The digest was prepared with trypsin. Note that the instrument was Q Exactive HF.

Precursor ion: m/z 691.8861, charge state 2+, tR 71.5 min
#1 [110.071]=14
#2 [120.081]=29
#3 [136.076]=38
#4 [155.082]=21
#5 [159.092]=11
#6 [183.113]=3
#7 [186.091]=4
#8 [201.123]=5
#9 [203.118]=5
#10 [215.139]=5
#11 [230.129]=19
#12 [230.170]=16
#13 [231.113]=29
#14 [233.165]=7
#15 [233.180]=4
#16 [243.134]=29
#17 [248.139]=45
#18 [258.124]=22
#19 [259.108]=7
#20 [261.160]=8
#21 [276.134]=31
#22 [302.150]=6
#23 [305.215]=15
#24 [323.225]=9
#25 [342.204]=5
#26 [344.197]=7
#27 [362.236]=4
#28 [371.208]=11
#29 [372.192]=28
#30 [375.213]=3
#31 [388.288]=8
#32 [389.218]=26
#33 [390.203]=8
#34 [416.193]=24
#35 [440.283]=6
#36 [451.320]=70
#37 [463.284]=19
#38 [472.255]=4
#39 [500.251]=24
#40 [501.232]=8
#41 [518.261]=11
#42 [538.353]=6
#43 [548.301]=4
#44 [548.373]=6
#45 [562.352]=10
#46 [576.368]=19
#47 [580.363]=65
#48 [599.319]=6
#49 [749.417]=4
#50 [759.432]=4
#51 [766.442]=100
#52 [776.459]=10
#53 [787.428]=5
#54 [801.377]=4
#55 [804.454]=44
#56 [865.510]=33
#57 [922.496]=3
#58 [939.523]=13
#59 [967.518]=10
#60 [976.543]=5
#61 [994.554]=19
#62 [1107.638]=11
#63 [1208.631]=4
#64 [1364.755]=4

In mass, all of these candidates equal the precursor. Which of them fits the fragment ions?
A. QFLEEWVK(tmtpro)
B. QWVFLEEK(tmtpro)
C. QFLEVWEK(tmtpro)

Option C: QFLEVWEK(tmtpro).

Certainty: 99%
Explained peaks:
120.081: imm. F
159.092: imm. W
215.139: int LE-CO
233.165: int FL-CO
243.134: int LE
248.139: a2+
258.124: b2-H2O+
259.108: b2-NH3+
261.160: int FL
276.134: b2+
305.215: tag ion
342.204: int LEV
371.208: b3-H2O+
372.192: b3-NH3+
389.218: b3+
390.203: int FLE
451.320: y1+
500.251: b4-H2O+
501.232: b4-NH3+
518.261: b4+
562.352: y2-H2O+
580.363: y2+
599.319: b5-H2O+
749.417: y3-NH3+
766.442: y3+
865.510: y4+
976.543: y5-H2O+
994.554: y5+
1107.638: y6+